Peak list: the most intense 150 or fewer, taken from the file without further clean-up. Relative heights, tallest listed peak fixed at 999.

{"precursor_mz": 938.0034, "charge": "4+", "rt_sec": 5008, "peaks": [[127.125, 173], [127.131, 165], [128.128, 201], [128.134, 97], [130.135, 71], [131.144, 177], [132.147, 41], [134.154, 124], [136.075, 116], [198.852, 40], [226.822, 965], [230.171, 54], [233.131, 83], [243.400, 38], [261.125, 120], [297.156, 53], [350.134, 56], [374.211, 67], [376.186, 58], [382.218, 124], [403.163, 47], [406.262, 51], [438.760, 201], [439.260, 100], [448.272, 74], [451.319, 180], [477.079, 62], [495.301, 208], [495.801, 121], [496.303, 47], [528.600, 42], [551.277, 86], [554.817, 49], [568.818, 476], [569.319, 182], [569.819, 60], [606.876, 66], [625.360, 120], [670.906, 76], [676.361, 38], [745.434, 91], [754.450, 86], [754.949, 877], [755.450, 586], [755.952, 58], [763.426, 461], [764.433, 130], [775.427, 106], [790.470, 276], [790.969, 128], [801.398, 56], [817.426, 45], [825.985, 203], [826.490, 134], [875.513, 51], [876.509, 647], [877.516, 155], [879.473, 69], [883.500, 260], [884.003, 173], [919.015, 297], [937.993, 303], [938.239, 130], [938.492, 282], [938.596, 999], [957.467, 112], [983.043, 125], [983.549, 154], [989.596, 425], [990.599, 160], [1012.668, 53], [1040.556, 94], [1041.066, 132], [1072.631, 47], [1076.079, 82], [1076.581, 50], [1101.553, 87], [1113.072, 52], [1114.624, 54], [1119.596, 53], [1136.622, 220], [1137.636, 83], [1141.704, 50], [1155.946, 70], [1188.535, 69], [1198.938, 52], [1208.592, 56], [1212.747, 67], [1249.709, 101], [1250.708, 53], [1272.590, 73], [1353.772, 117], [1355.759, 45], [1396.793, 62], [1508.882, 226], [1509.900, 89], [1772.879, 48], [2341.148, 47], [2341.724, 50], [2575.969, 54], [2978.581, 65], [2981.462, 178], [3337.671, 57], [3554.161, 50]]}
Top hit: (tmtpro)-TQTGALIM(ox)IFDSADGAADAAPAQAEEK(tmtpro)K(tmtpro)
Confidence: 0.99
PTMs: a TMTpro tag on the N-terminus, oxidation on M8, a TMTpro tag on K27 and a TMTpro tag on K28
Calculated monoisotopic mass: 3747.9811 Da
Intensity explained: 55%
Bond coverage: 21 of 27
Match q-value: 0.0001
Observed mass: 3747.984 Da
Residues whose order the peaks leave open: Q2-A5, G15-A16, P21-A22, E26-K27
Peak annotations: 451.319 is y1; 1012.668 is y3; 1141.704 is y4; 1212.747 is y5; 606.876 is y5++; 670.906 is y6++; 1508.882 is y8; 754.949 is y8++; 790.470 is y9++; 825.985 is y10++; 883.500 is y11++; 919.015 is y12++; 983.043 is y14++; 1040.556 is y15++; 1076.079 is y16++; 1119.596 is y17++; 406.262 is b1; 763.426 is b5; 876.509 is b6; 989.596 is b7; 1136.622 is b8; 1249.709 is b9; 1396.793 is b10; 1072.631 is b8-CH4SO; 233.131 is IM(ox)-CO internal; 261.125 is IM(ox) internal; 297.156 is PAQ internal; 350.134 is FDS internal; 374.211 is LIM(ox) internal; 376.186 is IFD internal; 127.125 is reporter ion; 127.131 is reporter ion; 128.128 is reporter ion; 128.134 is reporter ion; 130.135 is reporter ion; 131.144 is reporter ion; 132.147 is reporter ion; 134.154 is reporter ion; 755.450 is y8++ isotope; 755.952 is y8++ 2nd isotope; 764.433 is b5 isotope; 790.969 is y9++ isotope; 826.490 is y10++ isotope; 877.516 is b6 isotope; 884.003 is y11++ isotope; 983.549 is y14++ isotope; 990.599 is b7 isotope; 1041.066 is y15++ isotope; 1076.581 is y16++ isotope; 1250.708 is b9 isotope
Likely co-fragmented peptide: (tmtpro)-QENVYYYITTLNENYHMPAM(ox)PEGAEEGIR, charge 4, m/z 938.94; its peaks: 676.361 is b3; 775.427 is b4; 938.492 is b5; 957.467 is y9; 1101.553 is b6; 1272.590 is y12

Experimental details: Digestion enzyme: trypsin. Mass spectrometer: Orbitrap Fusion Lumos.